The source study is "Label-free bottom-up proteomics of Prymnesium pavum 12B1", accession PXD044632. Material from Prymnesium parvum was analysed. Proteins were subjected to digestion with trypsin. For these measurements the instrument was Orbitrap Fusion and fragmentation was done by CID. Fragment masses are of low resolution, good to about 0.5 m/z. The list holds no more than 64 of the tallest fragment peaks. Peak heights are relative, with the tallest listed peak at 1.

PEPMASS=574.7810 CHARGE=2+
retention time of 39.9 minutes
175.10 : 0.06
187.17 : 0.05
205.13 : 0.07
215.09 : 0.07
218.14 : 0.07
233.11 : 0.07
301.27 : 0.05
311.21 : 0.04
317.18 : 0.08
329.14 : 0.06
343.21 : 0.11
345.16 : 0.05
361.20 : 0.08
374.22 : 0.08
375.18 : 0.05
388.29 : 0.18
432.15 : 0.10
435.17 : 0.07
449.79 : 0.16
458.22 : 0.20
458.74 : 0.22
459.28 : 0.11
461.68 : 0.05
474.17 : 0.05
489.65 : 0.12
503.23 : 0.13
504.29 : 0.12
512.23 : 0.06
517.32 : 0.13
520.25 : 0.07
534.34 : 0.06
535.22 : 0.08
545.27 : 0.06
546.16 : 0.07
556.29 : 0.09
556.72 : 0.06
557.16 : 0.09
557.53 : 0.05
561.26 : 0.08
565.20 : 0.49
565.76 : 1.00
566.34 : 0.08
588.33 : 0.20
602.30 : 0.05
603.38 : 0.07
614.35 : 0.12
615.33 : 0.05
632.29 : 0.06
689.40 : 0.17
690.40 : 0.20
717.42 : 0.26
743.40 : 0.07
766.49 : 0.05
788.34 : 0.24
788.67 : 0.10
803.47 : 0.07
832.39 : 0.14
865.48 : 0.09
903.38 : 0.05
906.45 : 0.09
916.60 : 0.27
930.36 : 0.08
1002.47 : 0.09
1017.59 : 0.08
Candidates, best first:
- MTQAEAEAAVK: 99%
Modified residues: none; Elemental formula: C47H81N13O18S; Matched intensity: 52%; Protein's organism: Prymnesium parvum; Residues whose order the peaks leave open: none
Annotation:
205.13: a2
215.09: b2-H2O
233.11: b2
317.18: y3
343.21: b3-H2O
361.20: b3
388.29: y4
432.15: b4
449.79: y9-H2O^2
458.74: y9^2
517.32: y5
561.26: b5
565.76: p-H2O^2
588.33: y6
614.35: b6-H2O
632.29: b6
717.42: y7
743.40: b7-H2O
788.34: y8
832.39: b8
903.38: b9
916.60: y9
1002.47: b10
1017.59: y10